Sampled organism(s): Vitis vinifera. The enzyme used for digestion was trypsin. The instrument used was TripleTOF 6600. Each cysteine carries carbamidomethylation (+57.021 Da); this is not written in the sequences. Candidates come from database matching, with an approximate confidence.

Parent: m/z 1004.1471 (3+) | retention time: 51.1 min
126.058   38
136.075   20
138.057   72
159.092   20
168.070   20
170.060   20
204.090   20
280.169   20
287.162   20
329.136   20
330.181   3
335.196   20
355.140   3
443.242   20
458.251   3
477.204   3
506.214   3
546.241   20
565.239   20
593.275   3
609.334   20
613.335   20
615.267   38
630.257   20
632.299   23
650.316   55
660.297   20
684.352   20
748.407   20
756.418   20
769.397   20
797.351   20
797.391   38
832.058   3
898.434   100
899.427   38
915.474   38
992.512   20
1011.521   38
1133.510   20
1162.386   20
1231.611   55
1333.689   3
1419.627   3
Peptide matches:
#1 YGKLFSYCLPSTSSSTGYLTFGSGGGTSK (confidence 90%)
PTMs: only the fixed ones; Explained intensity: 41%; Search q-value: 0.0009; Observed mass: 3009.419 Da
Fragment annotation:
imm. Y	136.075
y3-H2O 2+	159.092
y3	335.196
b5	609.334
y8-H2O	632.299
y8	650.316
y9	797.391
y10	898.434
y10 isotope	899.427
y11	1011.521
y13	1231.611